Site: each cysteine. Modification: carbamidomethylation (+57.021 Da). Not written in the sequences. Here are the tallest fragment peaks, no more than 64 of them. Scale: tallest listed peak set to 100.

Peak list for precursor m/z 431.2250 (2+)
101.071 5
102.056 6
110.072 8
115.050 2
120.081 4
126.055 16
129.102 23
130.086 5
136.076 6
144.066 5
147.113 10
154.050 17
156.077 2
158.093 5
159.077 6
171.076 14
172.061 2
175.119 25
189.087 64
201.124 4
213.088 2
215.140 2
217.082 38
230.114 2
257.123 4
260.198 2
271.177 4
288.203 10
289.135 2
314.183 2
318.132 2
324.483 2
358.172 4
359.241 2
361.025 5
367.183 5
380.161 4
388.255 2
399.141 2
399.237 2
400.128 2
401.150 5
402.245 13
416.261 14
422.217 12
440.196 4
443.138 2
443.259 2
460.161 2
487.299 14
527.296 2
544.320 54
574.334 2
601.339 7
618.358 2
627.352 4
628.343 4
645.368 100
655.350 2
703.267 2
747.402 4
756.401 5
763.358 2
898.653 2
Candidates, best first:
1) SETGAQIR (firm)
Modified residues: none
Chemical formula: C34H60N12O14
Theoretical neutral mass: 860.4352 Da
Precursor mass error: +0.3 ppm
Intensity explained: 66%
Cleavages seen: 6 of 7
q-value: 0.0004
Neutral mass: 860.435 Da
Assignments: [(101.07, "immonium Q"), (102.06, "immonium E"), (158.09, "y1-NH3"), (159.08, "int TG"), (175.12, "y1"), (189.09, "a2"), (217.08, "b2"), (230.11, "int TGA"), (257.12, "int GAQ"), (271.18, "y2-NH3"), (288.20, "y2"), (314.18, "y6-H2O²⁺"), (318.13, "b3"), (358.17, "int TGAQ"), (399.24, "y3-NH3"), (416.26, "y3"), (422.22, "precursor-H2O²⁺"), (487.30, "y4"), (527.30, "y5-NH3"), (544.32, "y5"), (627.35, "y6-H2O"), (628.34, "y6-NH3"), (645.37, "y6"), (756.40, "y7-H2O")]

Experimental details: Enzyme: trypsin. Mass spectrometer used: Q Exactive.